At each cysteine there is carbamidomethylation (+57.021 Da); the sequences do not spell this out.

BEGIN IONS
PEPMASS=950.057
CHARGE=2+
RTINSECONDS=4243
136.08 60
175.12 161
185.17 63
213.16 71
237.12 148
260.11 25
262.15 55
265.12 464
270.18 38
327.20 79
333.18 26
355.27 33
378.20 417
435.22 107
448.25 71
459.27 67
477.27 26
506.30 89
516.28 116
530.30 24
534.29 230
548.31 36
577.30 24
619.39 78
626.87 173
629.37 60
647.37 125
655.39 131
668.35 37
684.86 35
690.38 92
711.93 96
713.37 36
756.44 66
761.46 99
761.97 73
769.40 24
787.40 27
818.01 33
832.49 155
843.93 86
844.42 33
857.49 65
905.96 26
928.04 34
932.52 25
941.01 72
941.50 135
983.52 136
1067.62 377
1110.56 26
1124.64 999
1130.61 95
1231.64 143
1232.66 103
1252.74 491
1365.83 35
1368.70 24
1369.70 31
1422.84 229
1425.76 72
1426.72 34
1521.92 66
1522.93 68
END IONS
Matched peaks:
- 136.08: Y immonium
- 175.12: y1
- 185.17: LV-CO internal
- 213.16: LV internal
- 237.12: a2
- 265.12: b2
- 270.18: LVG internal
- 378.20: b3
- 459.27: y5
- 477.27: b4
- 506.30: a5
- 516.28: b5-H2O
- 534.29: b5
- 619.39: a6
- 626.87: y13++
- 629.37: b6-H2O
- 647.37: b6
- 655.39: y7
- 711.93: y15++
- 756.44: y8
- 761.46: y16++
- 818.01: y17++
- 832.49: b8
- 857.49: y9
- 1067.62: y11
- 1124.64: y12
- 1252.74: y13
- 1365.83: y14
- 1422.84: y15
- 1521.92: y16
- 1522.93: y16 isotope
Proposed sequence: TYLVGIKGPLTTPVGGGIR
Assignment confidence: 99%
Elemental formula: C87H147N23O24
Calculated mass: 1898.0989 Da
Explained intensity: 74%
Backbone bonds with an ion: 12 of 18
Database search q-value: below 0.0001
From protein: Isocitrate dehydrogenase [NADP] (icd, Q1D6J3)
Taxon: Myxococcus xanthus
Stretches of unproven order: T1-Y2, P9-L10, P13-V14, G15-I18

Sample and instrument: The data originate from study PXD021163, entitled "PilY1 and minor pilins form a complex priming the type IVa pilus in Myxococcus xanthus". Sample from Myxococcus xanthus DK 1622. Enzyme: trypsin. MS used: Q Exactive.